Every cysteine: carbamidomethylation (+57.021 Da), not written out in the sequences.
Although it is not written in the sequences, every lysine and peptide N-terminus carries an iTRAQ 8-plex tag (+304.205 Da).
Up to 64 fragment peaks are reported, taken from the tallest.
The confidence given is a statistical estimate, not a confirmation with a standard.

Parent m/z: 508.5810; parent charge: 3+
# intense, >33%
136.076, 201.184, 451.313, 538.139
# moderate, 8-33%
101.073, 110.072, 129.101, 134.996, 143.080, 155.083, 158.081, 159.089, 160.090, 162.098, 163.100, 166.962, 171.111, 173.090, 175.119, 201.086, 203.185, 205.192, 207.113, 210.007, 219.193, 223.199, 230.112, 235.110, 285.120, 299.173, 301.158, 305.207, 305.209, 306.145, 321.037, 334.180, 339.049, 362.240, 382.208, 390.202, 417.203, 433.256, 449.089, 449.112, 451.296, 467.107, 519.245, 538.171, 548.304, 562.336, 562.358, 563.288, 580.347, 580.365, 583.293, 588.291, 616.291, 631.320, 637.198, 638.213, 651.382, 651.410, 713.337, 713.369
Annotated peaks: 175.119: y1 +R, 390.202: y3 +SQ, 519.245: y4 +E, 616.291: y5 +P, 713.369: y6 +P, 583.293: b2 +YD, 136.076: imm Y, 305.209: cleaved tag
Top candidate: YDPMPPESQR 90%
Modified residues: only the fixed ones
Calculated mass: 1522.7393 Da
Precursor mass error: -11.9 ppm
Share of listed intensity explained: 17%
Bonds covered: 6 of 9
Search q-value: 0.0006
Measured neutral mass: 1522.721 Da

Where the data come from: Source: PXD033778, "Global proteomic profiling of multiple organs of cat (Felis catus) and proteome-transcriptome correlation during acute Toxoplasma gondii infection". The sample was taken from Felis catus. The sample: time: 7 days post-infection. Digestion protease: trypsin. Run on TripleTOF 5600.